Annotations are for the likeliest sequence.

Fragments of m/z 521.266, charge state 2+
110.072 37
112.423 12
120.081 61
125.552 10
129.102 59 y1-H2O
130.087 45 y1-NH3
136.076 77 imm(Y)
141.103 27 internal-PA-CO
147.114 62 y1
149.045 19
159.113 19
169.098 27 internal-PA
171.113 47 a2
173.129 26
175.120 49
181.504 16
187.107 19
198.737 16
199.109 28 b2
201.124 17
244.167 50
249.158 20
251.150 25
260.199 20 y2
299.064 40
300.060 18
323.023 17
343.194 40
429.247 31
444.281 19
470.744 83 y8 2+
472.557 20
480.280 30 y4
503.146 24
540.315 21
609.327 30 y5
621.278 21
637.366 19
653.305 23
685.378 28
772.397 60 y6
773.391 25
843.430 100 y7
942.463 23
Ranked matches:
1. TPAYEGYLK, 0.99
Modified residues: none; Explained intensity: 48%; Bonds covered: 7 of 8; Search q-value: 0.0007; Taxon: Drosophila melanogaster; Order not fixed by the main ion series: G6-Y7

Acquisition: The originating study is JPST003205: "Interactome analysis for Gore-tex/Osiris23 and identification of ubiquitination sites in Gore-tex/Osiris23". Organism of origin: Drosophila melanogaster. S2 cells transfected with HA- or Flag-tagged Gox; RIPA lysis; immunoprecipitation with antibody magnetic beads; digestion; nanoLC C18 with LTQ-Orbitrap Velos Pro (CID, experiment 1) or Orbitrap Eclipse with Aurora column (HCD, experiments 2-3), data-dependent. Sample conditions: strain: Schneider 2 (S2) cells; material: cultured cells; medium: Sf-900II serum-free medium. Proteins were digested with trypsin.